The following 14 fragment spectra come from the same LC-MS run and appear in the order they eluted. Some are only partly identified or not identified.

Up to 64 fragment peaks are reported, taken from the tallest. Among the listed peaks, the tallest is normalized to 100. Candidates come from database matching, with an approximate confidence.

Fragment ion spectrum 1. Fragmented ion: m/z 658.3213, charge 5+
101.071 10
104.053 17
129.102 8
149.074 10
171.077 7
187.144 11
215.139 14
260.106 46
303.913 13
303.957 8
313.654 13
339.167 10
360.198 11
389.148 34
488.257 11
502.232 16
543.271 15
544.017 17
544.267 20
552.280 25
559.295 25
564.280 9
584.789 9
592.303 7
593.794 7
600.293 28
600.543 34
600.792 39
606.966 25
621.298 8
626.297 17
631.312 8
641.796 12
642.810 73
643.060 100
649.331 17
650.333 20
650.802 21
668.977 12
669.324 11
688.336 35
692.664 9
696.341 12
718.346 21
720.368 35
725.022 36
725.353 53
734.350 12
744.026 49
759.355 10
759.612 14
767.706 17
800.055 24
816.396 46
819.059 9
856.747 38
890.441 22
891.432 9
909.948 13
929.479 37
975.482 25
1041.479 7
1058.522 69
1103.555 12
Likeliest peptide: VGP(+15.99)PGPAGAP(+15.99)GPAGPAGEP(+15.99)GKEGPP(+15.99)GLRGDP(+15.99)GSHGR
Assignment confidence: 35%
Fragment annotation: a2 at 129.102, y6^2+ at 313.654, int. AP(+15.99)GP at 339.167, b7 at 592.303, y18^3+ at 606.966, y6 at 626.297, b8-H2O at 631.312, b8 at 649.331, y20^3+ at 668.977, y21^3+ at 692.664, y14^2+ at 696.341, b9 at 720.368, y22^3+ at 725.022, y22^3+ isotope at 725.353, y23^3+ at 744.026, y24^3+ at 767.706, y25^3+ at 800.055, y16-NH3^2+ at 816.396, y26^3+ at 819.059, y27^3+ at 856.747, b11 at 890.441, y18^2+ at 909.948, b13 at 1058.522

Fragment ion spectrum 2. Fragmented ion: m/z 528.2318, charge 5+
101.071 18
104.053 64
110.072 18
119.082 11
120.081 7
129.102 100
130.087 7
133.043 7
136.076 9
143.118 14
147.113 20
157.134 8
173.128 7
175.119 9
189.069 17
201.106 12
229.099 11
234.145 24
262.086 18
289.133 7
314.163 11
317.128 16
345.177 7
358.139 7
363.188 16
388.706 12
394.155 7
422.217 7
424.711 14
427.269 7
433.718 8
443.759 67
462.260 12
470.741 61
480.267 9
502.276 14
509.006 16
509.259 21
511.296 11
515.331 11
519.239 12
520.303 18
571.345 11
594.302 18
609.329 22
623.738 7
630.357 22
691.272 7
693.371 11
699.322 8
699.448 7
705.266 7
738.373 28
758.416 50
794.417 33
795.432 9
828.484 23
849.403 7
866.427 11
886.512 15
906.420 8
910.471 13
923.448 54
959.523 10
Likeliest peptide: C(+39.99)LHNTEGPHC(+57.02)GYC(+57.02)KPGFHGQAAR
Assignment confidence: 40%
Fragment annotation: imm(Q) at 101.071, imm(H) at 110.072, imm(F) at 120.081, imm(C(cam)) at 133.043, imm(Y) at 136.076, y1 at 175.119, a2 at 229.099, y9^3+ at 314.163, b3 at 394.155, y8^2+ at 422.217, y9^2+ at 470.741, y5 at 502.276, b11^2+ at 623.738, b12^2+ at 705.266, y9-NH3 at 923.448

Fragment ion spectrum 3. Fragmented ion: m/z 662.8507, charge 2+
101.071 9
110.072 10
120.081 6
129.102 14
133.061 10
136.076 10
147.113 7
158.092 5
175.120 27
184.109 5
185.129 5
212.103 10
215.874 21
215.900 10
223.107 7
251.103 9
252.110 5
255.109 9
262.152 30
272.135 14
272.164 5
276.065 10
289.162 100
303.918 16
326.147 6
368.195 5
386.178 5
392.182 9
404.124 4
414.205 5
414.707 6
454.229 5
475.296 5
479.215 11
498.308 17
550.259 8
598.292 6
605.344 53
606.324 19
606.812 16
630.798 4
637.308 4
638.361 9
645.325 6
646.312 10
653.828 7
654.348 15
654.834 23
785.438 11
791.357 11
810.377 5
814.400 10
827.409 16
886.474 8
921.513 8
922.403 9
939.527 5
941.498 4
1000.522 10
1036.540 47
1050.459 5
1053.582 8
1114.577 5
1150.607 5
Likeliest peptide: DRLLPPTQN(+0.98)NR
Assignment confidence: 99%
Theoretical neutral mass: 1323.6895 Da
Protein: Collagen alpha-1(VI) chain (Col6a1, Q04857)
Protein's organism: Mus musculus
Fragment annotation: imm(Q) at 101.071, y1-NH3 at 158.092, y1 at 175.120, b2-NH3 at 255.109, b2 at 272.135, y2 at 289.162, b3-NH3 at 368.195, y3-H2O at 386.178, y7^2+ at 414.205, b4 at 498.308, y10^2+ at 605.344, parent-NH3^2+ at 654.348, y7-NH3 at 810.377, y7 at 827.409, b8 at 921.513, b9 at 1036.540, y9 at 1053.582, b10 at 1150.607

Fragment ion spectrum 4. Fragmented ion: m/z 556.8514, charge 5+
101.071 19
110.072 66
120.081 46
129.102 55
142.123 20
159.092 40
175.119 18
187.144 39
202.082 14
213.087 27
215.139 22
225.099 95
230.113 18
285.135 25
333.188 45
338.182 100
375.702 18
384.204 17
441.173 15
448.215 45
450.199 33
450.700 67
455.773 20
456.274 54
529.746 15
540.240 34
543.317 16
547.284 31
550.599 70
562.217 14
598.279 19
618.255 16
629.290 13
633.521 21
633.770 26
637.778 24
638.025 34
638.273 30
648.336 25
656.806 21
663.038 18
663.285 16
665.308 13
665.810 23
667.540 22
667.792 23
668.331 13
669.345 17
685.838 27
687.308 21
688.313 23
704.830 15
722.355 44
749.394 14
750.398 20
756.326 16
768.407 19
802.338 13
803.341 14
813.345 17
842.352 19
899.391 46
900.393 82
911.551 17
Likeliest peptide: LTQFHFHWGN(+0.98)SNDHGSEHTVDGTR
Assignment confidence: 65%
Competing matches: LTQFHFHWGNSNDHGSEHTVDGTR via the M+1 peak (prob. 10%); LTQFHFHWGNSN(+0.98)DHGSEHTVDGTR (prob. 5%)
Fragment annotation (best match): imm(Q) at 101.071, imm(H) at 110.072, imm(F) at 120.081, imm(W) at 159.092, y1 at 175.119, a2 at 187.144, b2 at 215.139, y3 at 333.188, int. HTV at 338.182, y4 at 448.215, y10^2+ at 529.746, y5 at 547.284, y11^2+ at 598.279, y6 at 648.336, y14^2+ at 756.326, y21^3+ at 813.345, y16^2+ at 842.352

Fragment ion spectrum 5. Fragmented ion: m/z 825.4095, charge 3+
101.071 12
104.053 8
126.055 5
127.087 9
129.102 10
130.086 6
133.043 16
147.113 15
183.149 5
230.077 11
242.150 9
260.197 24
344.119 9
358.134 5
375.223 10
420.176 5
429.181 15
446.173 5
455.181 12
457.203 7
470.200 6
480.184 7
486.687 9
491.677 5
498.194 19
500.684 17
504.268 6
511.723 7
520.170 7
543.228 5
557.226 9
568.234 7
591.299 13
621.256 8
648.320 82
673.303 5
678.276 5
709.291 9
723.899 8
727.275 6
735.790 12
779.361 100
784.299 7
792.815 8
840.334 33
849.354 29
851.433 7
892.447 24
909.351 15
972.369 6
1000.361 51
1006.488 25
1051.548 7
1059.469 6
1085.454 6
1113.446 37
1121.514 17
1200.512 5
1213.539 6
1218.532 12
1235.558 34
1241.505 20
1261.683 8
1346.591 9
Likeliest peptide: no confident match

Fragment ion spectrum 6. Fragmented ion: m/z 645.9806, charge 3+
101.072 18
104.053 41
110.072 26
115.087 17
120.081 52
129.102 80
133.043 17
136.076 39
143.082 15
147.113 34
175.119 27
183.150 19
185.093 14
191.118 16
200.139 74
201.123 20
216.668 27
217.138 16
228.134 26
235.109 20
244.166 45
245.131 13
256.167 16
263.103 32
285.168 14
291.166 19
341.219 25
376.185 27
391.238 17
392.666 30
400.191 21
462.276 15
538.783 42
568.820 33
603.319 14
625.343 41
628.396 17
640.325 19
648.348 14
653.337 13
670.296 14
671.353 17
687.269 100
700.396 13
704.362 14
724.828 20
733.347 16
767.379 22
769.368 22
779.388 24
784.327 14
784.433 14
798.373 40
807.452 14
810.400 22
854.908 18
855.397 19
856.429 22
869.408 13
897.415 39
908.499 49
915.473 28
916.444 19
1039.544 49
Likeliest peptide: RQN(+0.98)GDDPLMTYRFPPK
Assignment confidence: 90%
Theoretical neutral mass: 1934.9309 Da
Protein: Prelamin-A/C (Lmna, P48678)
Protein's organism: Mus musculus
Fragment annotation: imm(Q) at 101.072, imm(M) at 104.053, imm(F) at 120.081, y1-H2O at 129.102, imm(Y) at 136.076, y1 at 147.113, y2 at 244.166, b2 at 285.168, y3 at 341.219, b7^2+ at 392.666, b3 at 400.191, y10^2+ at 625.343, b6 at 687.269, b12^2+ at 724.828, b7 at 784.327, b13^2+ at 798.373, y6 at 807.452, a8 at 869.408, b8 at 897.415, y7 at 908.499, y8 at 1039.544

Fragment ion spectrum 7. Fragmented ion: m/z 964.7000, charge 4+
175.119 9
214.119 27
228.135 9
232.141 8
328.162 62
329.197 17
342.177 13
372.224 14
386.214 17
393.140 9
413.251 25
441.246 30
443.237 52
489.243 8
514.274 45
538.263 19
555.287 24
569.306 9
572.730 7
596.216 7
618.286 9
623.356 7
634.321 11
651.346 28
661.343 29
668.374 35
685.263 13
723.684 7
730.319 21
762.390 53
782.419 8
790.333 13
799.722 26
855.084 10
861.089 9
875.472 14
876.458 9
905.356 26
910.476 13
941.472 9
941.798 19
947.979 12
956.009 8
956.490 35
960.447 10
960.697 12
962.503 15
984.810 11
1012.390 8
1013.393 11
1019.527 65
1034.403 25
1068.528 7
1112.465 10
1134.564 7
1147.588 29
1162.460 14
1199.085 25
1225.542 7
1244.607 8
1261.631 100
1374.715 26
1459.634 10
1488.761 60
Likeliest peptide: DYNVQIKFPDREENPVHSVEPSIQEN(+0.98)GDEAGEGR
Assignment confidence: 90%
Theoretical neutral mass: 3854.7620 Da
Protein: Vigilin (Hdlbp, Q8VDJ3)
Protein's organism: Mus musculus
Fragment annotation: y1 at 175.119, y2 at 232.141, b3 at 393.140, y5 at 489.243, y11-H2O^2+ at 572.730, y6 at 618.286, b18^3+ at 723.684, y14^2+ at 730.319, y8 at 790.333, b20^3+ at 799.722, b22^3+ at 861.089, y9 at 905.356, b24^3+ at 941.472, b24^3+ isotope at 941.798, parent-NH3^4+ at 960.447, parent-NH3^4+ isotope at 960.697, y10 at 1034.403, b19^2+ at 1134.564, y11 at 1162.460, b20^2+ at 1199.085, y14 at 1459.634

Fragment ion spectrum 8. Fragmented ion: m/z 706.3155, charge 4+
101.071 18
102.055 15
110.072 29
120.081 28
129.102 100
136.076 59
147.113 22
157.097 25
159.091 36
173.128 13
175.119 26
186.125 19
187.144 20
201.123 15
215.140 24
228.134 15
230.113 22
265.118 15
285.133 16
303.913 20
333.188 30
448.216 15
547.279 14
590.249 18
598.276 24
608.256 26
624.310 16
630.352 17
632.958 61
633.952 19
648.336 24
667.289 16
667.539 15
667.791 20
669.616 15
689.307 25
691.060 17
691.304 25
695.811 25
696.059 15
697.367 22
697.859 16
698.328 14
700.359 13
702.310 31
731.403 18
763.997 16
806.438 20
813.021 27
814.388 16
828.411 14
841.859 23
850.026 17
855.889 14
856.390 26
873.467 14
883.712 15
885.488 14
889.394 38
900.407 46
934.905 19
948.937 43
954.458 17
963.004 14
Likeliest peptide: not identified

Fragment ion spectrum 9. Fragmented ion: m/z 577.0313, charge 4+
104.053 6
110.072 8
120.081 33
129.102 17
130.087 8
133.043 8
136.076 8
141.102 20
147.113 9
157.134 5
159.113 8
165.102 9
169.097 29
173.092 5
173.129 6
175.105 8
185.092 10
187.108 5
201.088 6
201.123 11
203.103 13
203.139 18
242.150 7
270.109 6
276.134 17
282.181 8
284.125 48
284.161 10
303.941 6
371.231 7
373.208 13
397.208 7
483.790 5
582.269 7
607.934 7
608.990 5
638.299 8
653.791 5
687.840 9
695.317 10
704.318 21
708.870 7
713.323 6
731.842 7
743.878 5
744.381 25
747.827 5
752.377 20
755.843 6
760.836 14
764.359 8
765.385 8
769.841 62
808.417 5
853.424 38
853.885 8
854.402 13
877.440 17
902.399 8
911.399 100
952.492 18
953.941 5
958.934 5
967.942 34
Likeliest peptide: KAHC(+57.02)LSEVEHDTMPADLPAIA
Assignment confidence: 90%
Theoretical neutral mass: 2304.0879 Da
Protein: Albumin (Alb, P07724)
Protein's organism: Mus musculus
Termini: one end was not made by the enzyme
Fragment annotation: imm(M) at 104.053, imm(H) at 110.072, imm(C(cam)) at 133.043, y2 at 203.139, b7^3+ at 276.134, int. LPA at 282.181, int. PAD at 284.125, y4 at 371.231, int. PADL at 397.208, b16^3+ at 607.934, b11^2+ at 653.791, b12-H2O^2+ at 695.317, b12^2+ at 704.318, b13-H2O^2+ at 760.836, b13^2+ at 769.841, b15^2+ at 853.885, b16-H2O^2+ at 902.399, b16^2+ at 911.399, b17-H2O^2+ at 958.934, b17^2+ at 967.942

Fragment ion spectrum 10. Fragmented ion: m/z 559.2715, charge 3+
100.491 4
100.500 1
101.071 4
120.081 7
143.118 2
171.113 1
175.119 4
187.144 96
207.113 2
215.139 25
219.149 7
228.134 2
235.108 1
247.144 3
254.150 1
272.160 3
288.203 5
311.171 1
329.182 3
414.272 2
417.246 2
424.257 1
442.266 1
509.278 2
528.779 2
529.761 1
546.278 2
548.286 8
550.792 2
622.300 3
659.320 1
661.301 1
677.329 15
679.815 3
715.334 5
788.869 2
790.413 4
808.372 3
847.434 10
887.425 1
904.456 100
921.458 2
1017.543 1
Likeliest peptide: VFAN(+0.98)GQHLFDFSHR
Assignment confidence: 90%
Theoretical neutral mass: 1674.7903 Da
Protein: Galectin-4 (Lgals4, Q8K419)
Protein's organism: Mus musculus
Fragment annotation: imm(Q) at 101.071, imm(F) at 120.081, y1 at 175.119, a2 at 219.149, b2 at 247.144, y8^2+ at 529.761, y4 at 546.278, y10^2+ at 622.300, y5 at 661.301, y11^2+ at 679.815, y12^2+ at 715.334, y13^2+ at 788.869, y6 at 808.372, y7 at 921.458

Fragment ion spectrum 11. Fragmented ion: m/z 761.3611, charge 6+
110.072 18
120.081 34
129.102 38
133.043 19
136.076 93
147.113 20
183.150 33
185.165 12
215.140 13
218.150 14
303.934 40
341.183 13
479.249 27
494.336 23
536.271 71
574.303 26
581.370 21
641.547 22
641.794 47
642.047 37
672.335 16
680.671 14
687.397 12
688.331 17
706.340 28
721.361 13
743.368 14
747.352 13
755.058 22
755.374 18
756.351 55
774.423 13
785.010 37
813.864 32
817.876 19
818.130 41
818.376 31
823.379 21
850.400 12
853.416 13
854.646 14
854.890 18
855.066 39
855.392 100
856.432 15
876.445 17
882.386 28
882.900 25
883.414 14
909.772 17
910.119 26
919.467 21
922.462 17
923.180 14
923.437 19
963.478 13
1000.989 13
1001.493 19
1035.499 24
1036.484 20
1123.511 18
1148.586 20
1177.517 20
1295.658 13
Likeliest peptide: KVVSC(+57.02)LSTC(+57.02)IFPDKTTYPIDETMIHN(+0.98)GPPHSSNFGYSYAK
Assignment confidence: 85%
Theoretical neutral mass: 4562.1233 Da
Protein: GDP-L-fucose synthase (Gfus, P23591)
Protein's organism: Mus musculus
Fragment annotation: imm(H) at 110.072, imm(F) at 120.081, y1-H2O at 129.102, imm(C(cam)) at 133.043, imm(Y) at 136.076, y1 at 147.113, y2 at 218.150, int. PDK at 341.183, b5 at 574.303, b6 at 687.397, y6 at 688.331, int. PDKTTY at 706.340, y14-H2O^2+ at 747.352, y14^2+ at 756.351, b7 at 774.423, y21^3+ at 785.010, y15^2+ at 813.864, y7-NH3 at 818.376, y23^3+ at 855.066, y16^2+ at 882.386, b16^2+ at 919.467, b17^2+ at 1000.989, b17^2+ isotope at 1001.493, b9 at 1035.499, y9 at 1036.484, y10 at 1123.511, b10 at 1148.586, b11 at 1295.658

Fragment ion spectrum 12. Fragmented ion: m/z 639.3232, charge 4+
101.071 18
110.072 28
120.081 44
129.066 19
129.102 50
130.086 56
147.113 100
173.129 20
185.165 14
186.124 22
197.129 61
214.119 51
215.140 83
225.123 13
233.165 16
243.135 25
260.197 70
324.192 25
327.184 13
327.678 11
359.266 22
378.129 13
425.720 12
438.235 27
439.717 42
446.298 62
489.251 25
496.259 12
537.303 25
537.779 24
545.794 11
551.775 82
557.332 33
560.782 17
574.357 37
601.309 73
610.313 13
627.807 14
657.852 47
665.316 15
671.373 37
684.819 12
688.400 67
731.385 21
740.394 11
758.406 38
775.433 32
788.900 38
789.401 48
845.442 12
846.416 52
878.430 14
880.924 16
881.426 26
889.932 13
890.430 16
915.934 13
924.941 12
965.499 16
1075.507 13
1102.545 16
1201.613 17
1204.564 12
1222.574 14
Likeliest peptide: no reliable match

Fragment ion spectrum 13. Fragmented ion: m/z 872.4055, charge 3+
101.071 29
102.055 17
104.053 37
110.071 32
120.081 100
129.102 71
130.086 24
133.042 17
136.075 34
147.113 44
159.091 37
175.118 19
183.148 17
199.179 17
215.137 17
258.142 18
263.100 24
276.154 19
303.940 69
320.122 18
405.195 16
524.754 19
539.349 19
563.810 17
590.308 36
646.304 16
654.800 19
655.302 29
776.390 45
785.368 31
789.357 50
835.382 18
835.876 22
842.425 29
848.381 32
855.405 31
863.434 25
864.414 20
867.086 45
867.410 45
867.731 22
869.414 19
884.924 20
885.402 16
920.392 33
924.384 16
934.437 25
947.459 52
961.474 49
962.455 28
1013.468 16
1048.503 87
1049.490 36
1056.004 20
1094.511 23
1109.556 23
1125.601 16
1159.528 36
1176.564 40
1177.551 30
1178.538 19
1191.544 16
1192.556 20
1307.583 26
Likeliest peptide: FDGWDKVVFN(-17.03)TM(+15.99)QSGQWGKEEK
Assignment confidence: 70%
Competing matches: FDGWDKVVFNTM(+15.99)Q(-17.03)SGQWGKEEK (prob. 5%)
Fragment annotation (best match): imm(Q) at 101.071, imm(E) at 102.055, imm(M) at 104.053, imm(F) at 120.081, y1-H2O at 129.102, y1-NH3 at 130.086, y1 at 147.113, imm(W) at 159.091, y2-H2O at 258.142, b2 at 263.100, y2 at 276.154, b3 at 320.122, y3 at 405.195, y9^2+ at 524.754, y5 at 590.308, y6 at 776.390, b7 at 848.381, b16^2+ at 920.392, b8 at 947.459, y8 at 961.474, y9 at 1048.503, b9 at 1094.511, y10-NH3 at 1159.528, y10 at 1176.564, b10 at 1191.544, b10 isotope at 1192.556

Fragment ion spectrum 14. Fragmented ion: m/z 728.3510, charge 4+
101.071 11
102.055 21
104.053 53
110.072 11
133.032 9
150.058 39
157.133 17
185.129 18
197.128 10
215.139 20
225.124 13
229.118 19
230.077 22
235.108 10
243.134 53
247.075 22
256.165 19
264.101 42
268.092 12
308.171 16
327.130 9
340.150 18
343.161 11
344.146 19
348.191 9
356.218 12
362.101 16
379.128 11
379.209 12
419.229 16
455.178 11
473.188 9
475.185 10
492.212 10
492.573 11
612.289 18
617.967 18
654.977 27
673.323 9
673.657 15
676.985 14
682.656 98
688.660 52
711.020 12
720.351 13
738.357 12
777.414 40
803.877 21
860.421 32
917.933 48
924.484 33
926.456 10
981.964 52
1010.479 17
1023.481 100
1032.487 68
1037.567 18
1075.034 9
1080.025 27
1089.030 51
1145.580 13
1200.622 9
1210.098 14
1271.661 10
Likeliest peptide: VAHAKEENLSMHQMLDQTLLELN(+0.98)NM
Assignment confidence: 95%
Theoretical neutral mass: 2909.3722 Da
Fragment annotation: imm(Q) at 101.071, imm(E) at 102.055, imm(M) at 104.053, imm(H) at 110.072, y1 at 150.058, int. TL-H2O at 197.128, int. TL at 215.139, int. LE-H2O at 225.124, int. LD at 229.118, int. N(+0.98)N at 230.077, int. LE at 243.134, y2-NH3 at 247.075, y2 at 264.101, b3 at 308.171, int. LN(+0.98)N at 343.161, int. LLE at 356.218, y3-NH3 at 362.101, y3 at 379.128, b4 at 379.209, y4-NH3 at 475.185, y4 at 492.212, b13^3+ at 492.573, b16^3+ at 612.289, b17^3+ at 654.977, b18^3+ at 688.660, b13^2+ at 738.357, b14^2+ at 803.877, b15^2+ at 860.421, b16^2+ at 917.933, b17^2+ at 981.964, b18-H2O^2+ at 1023.481, b18^2+ at 1032.487, b19-H2O^2+ at 1080.025, b19^2+ at 1089.030, b20^2+ at 1145.580, b21^2+ at 1210.098

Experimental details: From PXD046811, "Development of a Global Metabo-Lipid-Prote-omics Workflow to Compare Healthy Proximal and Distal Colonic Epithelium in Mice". Sample: Mus musculus. The sample: genotype: wild type; health: healthy. Enzyme used for proteolysis: trypsin. The fragmentation method was HCD, and the measurements were made on Q Exactive HF-X.